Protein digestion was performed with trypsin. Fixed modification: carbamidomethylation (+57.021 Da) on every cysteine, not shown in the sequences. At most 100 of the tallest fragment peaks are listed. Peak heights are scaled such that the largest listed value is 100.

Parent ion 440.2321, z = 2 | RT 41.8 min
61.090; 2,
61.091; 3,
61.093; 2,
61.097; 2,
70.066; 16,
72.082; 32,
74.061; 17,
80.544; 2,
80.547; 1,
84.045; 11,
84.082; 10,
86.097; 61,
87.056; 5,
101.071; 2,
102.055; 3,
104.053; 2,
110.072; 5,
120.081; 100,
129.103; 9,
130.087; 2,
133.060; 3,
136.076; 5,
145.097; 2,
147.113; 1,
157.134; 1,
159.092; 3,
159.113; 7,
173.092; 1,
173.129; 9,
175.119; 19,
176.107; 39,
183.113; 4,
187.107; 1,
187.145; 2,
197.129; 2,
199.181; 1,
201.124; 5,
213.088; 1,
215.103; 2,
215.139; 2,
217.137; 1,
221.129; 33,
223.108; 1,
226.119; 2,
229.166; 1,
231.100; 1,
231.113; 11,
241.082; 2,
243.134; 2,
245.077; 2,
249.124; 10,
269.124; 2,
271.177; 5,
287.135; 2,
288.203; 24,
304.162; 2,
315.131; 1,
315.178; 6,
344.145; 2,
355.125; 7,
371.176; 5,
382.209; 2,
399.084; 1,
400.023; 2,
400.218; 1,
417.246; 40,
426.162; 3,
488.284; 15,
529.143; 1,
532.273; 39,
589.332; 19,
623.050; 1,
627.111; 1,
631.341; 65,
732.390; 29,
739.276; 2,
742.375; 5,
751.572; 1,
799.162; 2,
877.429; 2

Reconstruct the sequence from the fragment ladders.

Converting the precursor at m/z 440.2321 (2+) to neutral mass gives 878.450 Da.

The y series goes from the C-terminus, and its starting value is water plus a proton (19.018):
y1 175.119: +156.101 = R
y2 288.203: +113.084 = L/I
y3 417.246: +129.043 = E
y4 532.273: +115.027 = D
y5 631.341: +99.068 = V
y6 732.390: +101.049 = T
The whole peptide (MH+) lies 147.07 above the last y ion, matching F

The peptide FTVDELR is the match, with a theoretical mass of 878.450 Da. Note that the steps do not separate L from I.

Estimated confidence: high
Peak labels:
72.08: Imm-V
74.06: Imm-T
84.05: Imm-E-H2O
86.10: Imm-L/I
102.06: Imm-E
120.08: Imm-F
173.13: internal TV-CO
175.12: y1
183.11: internal TV-H2O
187.11: internal VD-CO
201.12: internal TV
215.10: internal VD
215.14: internal EL-CO
221.13: a2
231.11: b2-H2O
243.13: internal EL
245.08: internal DE
249.12: b2
271.18: y2-NH3
288.20: y2
344.15: internal VDE
400.22: y3-NH3
417.25: y3
532.27: y4
631.34: y5
732.39: y6